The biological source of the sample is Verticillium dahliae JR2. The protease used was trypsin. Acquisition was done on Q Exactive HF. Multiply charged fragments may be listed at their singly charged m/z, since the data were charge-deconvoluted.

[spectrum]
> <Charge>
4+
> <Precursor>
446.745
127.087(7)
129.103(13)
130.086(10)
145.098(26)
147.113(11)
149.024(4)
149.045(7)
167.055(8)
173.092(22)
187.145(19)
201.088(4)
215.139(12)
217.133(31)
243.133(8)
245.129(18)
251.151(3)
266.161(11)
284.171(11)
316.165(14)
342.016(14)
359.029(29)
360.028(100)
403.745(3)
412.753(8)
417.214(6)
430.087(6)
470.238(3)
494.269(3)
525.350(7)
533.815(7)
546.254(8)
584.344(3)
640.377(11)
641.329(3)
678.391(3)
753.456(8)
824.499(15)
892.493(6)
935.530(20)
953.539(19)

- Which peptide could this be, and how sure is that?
  - ATPFAETLEALDKLHK (99%)

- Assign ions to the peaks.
  129.103 -> y1-H2O, 130.086 -> y1-NH3, 145.098 -> a2, 147.113 -> y1, 173.092 -> b2, 266.161 -> y2-H2O, 284.171 -> y2, 316.165 -> int. PFA, 403.745 -> y7-H2O^2, 412.753 -> y7^2, 417.214 -> b4, 470.238 -> b5-H2O, 494.269 -> int. DKLH, 525.350 -> y4, 533.815 -> y9^2, 546.254 -> int. PFAET, 584.344 -> y10^2, 640.377 -> y5, 753.456 -> y6, 824.499 -> y7, 935.530 -> y8-H2O, 953.539 -> y8

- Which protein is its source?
  NADP-dependent oxidoreductase domain-containing protein (VDGE_02572, A0A444RSR5), residues 122 to 137 (other genes whose proteins hold it: 1).

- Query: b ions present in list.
  b2 and b4.

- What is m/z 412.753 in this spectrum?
  Ion: y7^2. m/z: 412.753. Corresponds to the last 7 residues (ALDKLHK), charge 2+.